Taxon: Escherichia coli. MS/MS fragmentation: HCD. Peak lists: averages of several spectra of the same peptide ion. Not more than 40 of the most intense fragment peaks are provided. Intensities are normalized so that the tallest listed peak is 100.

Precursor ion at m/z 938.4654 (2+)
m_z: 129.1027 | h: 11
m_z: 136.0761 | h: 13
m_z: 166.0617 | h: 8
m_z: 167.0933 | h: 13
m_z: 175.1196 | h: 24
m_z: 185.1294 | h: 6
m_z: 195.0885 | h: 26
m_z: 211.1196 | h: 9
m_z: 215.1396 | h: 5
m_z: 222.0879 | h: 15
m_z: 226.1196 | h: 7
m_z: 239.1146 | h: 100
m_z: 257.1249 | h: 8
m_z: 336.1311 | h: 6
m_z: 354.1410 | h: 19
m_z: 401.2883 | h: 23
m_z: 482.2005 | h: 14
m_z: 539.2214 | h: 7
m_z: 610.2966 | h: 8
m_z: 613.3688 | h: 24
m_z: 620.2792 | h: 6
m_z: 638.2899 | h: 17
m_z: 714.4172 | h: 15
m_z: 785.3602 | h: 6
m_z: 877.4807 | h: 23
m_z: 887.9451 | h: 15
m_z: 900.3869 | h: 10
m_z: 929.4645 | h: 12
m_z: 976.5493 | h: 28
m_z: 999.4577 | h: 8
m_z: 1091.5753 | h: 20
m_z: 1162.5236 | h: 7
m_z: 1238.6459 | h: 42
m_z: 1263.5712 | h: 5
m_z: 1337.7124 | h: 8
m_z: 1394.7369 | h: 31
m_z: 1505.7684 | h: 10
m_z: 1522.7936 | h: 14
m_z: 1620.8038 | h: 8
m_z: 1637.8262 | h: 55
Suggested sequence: THN[Deamidated]QGVFDVYTPDILR - confident
PTMs: deamidation on N3 | Theoretical neutral mass: 1874.9163 Da | Explained intensity: 86% | Order not fixed by the main ion series: P12-D13
Peak identities: y1 (175.12), y3 (401.29), y5 (613.37), y6 (714.42), y7 (877.48), y8 (976.55), y9 (1091.58), y10 (1238.65), y11 (1337.71), y12 (1394.74), y13 (1522.79), y14 (1637.83), y15^2 (887.95), b2 (239.11), b3 (354.14), b4 (482.20), b5 (539.22), b6 (638.29), b7 (785.36), b8 (900.39), b9 (999.46), b10 (1162.52), b11 (1263.57), y13-17 (1505.77), y14-17 (1620.80), b3-18 (336.13), b6-18 (620.28), a2 (211.12), a6 (610.30), prec-18^2 (929.46), imm. Y (136.08)